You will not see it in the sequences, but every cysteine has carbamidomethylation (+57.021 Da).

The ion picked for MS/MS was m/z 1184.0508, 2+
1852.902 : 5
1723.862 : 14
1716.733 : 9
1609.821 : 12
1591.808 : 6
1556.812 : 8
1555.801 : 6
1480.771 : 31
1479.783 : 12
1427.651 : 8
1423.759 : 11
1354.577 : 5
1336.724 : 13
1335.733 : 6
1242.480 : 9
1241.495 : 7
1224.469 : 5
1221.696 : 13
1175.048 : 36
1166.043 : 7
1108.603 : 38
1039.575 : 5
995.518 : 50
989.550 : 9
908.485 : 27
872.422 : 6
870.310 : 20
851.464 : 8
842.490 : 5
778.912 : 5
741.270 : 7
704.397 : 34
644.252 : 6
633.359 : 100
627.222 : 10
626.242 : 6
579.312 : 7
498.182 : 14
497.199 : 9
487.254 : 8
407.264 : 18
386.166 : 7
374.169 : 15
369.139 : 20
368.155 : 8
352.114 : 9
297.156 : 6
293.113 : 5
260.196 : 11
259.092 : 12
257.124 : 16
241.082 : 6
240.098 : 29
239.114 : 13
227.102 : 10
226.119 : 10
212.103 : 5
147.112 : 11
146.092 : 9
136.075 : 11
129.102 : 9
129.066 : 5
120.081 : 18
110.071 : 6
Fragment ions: y1 = 147.11, y2 = 260.20, y3 = 407.26, y5 = 633.36, y6 = 704.40, y7 = 851.46, y8 = 908.49, y9 = 995.52, y10 = 1108.60, y11 = 1221.70, y12 = 1336.72, y13 = 1423.76, y14 = 1480.77, y15 = 1609.82, y16 = 1723.86, y17 = 1852.90, b2 = 257.12, b3 = 386.17, b5 = 644.25, y1-H2O = 129.10, y15-H2O = 1591.81, b2-H2O = 239.11, b2-NH3 = 240.10, b3-H2O = 368.16, b3-NH3 = 369.14, b4-H2O = 497.20, b4-NH3 = 498.18, b5-H2O = 626.24, b5-NH3 = 627.22, b6-NH3 = 741.27, b7-NH3 = 870.31, b11-H2O = 1241.50, b11-NH3 = 1242.48, b12-H2O = 1354.58, b16-H2O = 1716.73, precursor-H2O 2+ = 1175.05, int(PE) = 227.10, int(EE-H2O) = 241.08, int(EE) = 259.09, int(PEF) = 374.17, int(PEFL) = 487.25, immonium F = 120.08
ID: QQEEENEGSN(+0.98)ILSGFAPEFLK
Est. probability: 0.90
Next best: n/a
Chemical formula: C103H155N25O39
Mass error: -1.8 ppm
Bonds covered: 18 of 20
Taxon: Glycine max

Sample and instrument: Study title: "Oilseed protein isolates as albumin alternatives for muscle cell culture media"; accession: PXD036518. Recorded for this sample: organism: Glycine max; material: soybean protein isolate; extract: alkaline extraction, acid precipitation, soluble at pH 7.2, ultrafiltration 3 kDa. The enzyme used for digestion was trypsin. Fragmentation was carried out by HCD, with Orbitrap Exploris 480 as the instrument.